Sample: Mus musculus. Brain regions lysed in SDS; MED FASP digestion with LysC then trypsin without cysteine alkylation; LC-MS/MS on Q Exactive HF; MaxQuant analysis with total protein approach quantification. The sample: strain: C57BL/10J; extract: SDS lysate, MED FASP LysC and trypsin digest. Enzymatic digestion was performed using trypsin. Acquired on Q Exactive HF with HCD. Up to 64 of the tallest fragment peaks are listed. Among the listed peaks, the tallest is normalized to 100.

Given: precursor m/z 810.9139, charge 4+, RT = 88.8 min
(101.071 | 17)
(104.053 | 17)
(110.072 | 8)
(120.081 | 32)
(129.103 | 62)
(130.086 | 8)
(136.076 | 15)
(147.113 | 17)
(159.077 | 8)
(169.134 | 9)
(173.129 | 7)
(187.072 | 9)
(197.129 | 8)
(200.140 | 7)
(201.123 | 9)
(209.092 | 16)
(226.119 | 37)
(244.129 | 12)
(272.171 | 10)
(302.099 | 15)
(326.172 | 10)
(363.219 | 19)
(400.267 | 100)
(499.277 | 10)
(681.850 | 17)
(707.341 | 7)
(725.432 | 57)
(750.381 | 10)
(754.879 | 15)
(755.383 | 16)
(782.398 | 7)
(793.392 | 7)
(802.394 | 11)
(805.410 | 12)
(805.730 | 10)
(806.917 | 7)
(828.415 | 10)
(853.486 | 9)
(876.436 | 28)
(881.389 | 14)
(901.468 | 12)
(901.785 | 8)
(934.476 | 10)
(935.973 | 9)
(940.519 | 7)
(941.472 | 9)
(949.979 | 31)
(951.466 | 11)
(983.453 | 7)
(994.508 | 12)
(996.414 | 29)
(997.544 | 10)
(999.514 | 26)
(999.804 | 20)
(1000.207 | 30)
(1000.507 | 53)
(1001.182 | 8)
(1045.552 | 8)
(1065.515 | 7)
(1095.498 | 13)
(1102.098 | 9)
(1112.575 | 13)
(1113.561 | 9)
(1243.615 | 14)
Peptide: DKPVQIRPWNLSDSDFVMDGSQPLDPRK
Assignment confidence: 90%
Modifications: none
Theoretical neutral mass: 3239.6033 Da
Precursor error: +7.1 ppm
Share of listed intensity explained: 54%
Bond coverage: 11 of 27
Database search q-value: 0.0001
Measured neutral mass: 3239.626 Da
Order not shown by the fragments: D1-K2, P3-D15, P23-D25, P26-R27
Explained peaks: y3 400.267 | y1-H2O 129.103 | y6 725.432 | b2-H2O 226.119 | Imm-F 120.081 | b16 2+ 949.979 | b15 2+ 876.436 | b17 2+ 999.514 | y6 2+ 363.219 | Imm-M 104.053 | Imm-Q 101.071 | y1 147.113 | y11 1243.615 | y10 1112.575 | b2 244.129 | internal-PLD 326.172 | y9 997.544 | y9 2+ 499.277 | b16-NH3 2+ 941.472 | internal-PV-CO 169.134 | internal-LS 201.123 | y7 853.486 | internal-PV 197.129 | y1-NH3 130.086 | y8 940.519 | internal-LS-CO 173.129